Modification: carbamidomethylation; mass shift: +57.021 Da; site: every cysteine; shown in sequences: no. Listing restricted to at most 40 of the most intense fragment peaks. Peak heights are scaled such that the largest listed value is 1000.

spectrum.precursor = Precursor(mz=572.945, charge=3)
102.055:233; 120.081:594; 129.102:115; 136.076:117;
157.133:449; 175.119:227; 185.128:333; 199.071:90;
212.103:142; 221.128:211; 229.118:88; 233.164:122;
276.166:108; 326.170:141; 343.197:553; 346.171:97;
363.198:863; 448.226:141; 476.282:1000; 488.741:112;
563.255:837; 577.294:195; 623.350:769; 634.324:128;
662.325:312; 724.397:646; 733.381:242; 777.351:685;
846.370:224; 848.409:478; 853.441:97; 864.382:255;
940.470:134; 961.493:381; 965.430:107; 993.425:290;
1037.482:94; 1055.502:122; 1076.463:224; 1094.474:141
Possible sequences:
1. RYQDVDSETFISTR, probability 0.99
Formula: C73H113N21O27
Theoretical neutral mass: 1715.8115 Da
Intensity explained: 69%
Bonds covered: 11 of 13
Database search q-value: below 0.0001
Protein's organism: Homo sapiens
Order not shown by the fragments: R1-Q3
Interpreted peaks: {"102.06": "immonium E", "120.08": "immonium F", "136.08": "immonium Y", "175.12": "y1", "276.17": "y2", "346.17": "y3-NH3", "363.20": "y3", "448.23": "b3", "476.28": "y4", "563.26": "b4", "623.35": "y5", "662.33": "b5", "724.40": "y6", "777.35": "b6", "846.37": "b7-H2O", "853.44": "y7", "864.38": "b7", "940.47": "y8", "965.43": "a8", "993.43": "b8", "1037.48": "y9-H2O", "1055.50": "y9", "1076.46": "b9-H2O", "1094.47": "b9"}
Looks chimeric with: AIIDGVESVSR/2 at m/z 573.31, with b2 185.13, y5 577.29, y7 733.38, y8 848.41, y9 961.49

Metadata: The sample under study is from Homo sapiens. Conditions of this sample: material: brain; extract: sarkosyl-insoluble fraction; clinical group: Parkinson's disease; method: label-free LC-MS/MS, Q Exactive Plus. Cleavage enzyme: trypsin. The method of fragmentation was HCD.